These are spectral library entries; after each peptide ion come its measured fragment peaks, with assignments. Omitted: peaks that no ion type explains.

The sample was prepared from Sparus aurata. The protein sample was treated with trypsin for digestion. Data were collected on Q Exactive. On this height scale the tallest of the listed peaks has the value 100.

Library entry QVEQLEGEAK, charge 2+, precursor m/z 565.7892
84.045	43	immonium E-H2O
84.082	58	immonium K-NH3
86.097	100	immonium L/I
101.072	35	a1
102.056	39	immonium E
129.103	98	y1-H2O
130.087	30	y1-NH3
147.113	47	y1
200.140	31	a2
201.124	9	y2-NH3
210.124	12	b2-H2O
211.108	17	b2-NH3
218.150	38	y2
228.135	16	b2
240.098	14	internal GEA-H2O
258.109	14	internal GEA
340.152	10	b3-NH3
357.177	10	b3
404.215	18	y4
533.258	17	y5
556.784	15	p-H2O^2
646.341	14	y6
757.376	12	y7-NH3
895.420	12	b8-H2O
903.446	13	y8
Chance of being right: 0.99

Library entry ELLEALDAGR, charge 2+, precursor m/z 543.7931
84.044	6	immonium E-H2O
86.097	100	immonium L/I
101.071	3	internal AG-CO
102.055	11	a1
112.087	2	immonium R-NH3
129.065	3	internal AG
157.133	2	internal AL-CO
158.091	3	y1-NH3
173.091	2	internal EA-CO
175.118	9	y1
185.127	1	internal AL
199.179	5	internal LL-CO
201.086	2	internal EA
201.122	1	internal LD-CO
215.113	2	y2-NH3
215.138	72	a2
225.122	11	b2-H2O
227.174	3	internal LL
229.117	2	internal LD
232.139	5	y2
243.132	56	b2
266.146	2	y5^2
286.150	2	y3-NH3
296.159	1	internal LEA-H2O
300.154	2	internal ALD
303.176	37	y3
314.169	7	internal LEA
338.205	11	b3-H2O
356.216	4	b3
401.176	2	y4-NH3
418.202	22	y4
467.248	4	b4-H2O
485.259	1	b4
531.285	25	y5
538.281	1	b5-H2O
602.322	53	y6
713.353	9	y7-H2O
731.364	44	y7
844.447	29	y8
Chance of being right: 0.99

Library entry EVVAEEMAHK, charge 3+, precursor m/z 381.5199
84.045	47	immonium E-H2O
84.081	63	immonium K-NH3
102.055	48	a1
104.053	16	immonium M
110.071	100	immonium H
129.102	33	y1-H2O
130.086	16	y1-NH3
147.112	25	y1
201.122	38	a2
211.107	12	b2-H2O
229.118	17	b2
266.160	14	y2-H2O
284.171	26	y2
355.207	14	y3
363.663	18	y6-H2O^2
408.188	28	y7^2
486.247	16	y4
615.290	30	y5
744.331	29	y6
815.368	24	y7
Chance of being right: 0.90

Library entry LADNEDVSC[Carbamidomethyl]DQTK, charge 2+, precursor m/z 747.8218
129.102	36	y1-H2O
147.112	15	y1
157.133	54	a2
185.128	22	b2
187.108	13	internal VS
230.077	17	internal DN
641.239	15	b6-NH3
651.274	25	y5
738.306	100	y6
837.372	35	y7
952.403	36	y8
1310.513	23	y11
Chance of being right: 0.99

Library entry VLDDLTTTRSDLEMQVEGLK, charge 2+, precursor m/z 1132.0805
187.070	15	internal EG
213.159	13	b2
229.117	18	internal LD
260.104	13	internal MQ
286.138	15	internal VEG
317.217	100	y3
428.246	17	y4-H2O
443.212	14	b4
446.259	49	y4
545.327	32	y5
804.423	28	y7
859.914	18	b15^2
910.966	70	y16^2
968.484	42	y17^2
1015.535	21	b9
1046.546	22	y9
1123.064	26	p-H2O^2
1217.589	26	b11
1459.716	43	b13
1590.754	41	b14
1718.818	24	b15
1946.937	39	b17
2003.959	16	b18
2004.959	23	b18 M+1
Chance of being right: 0.99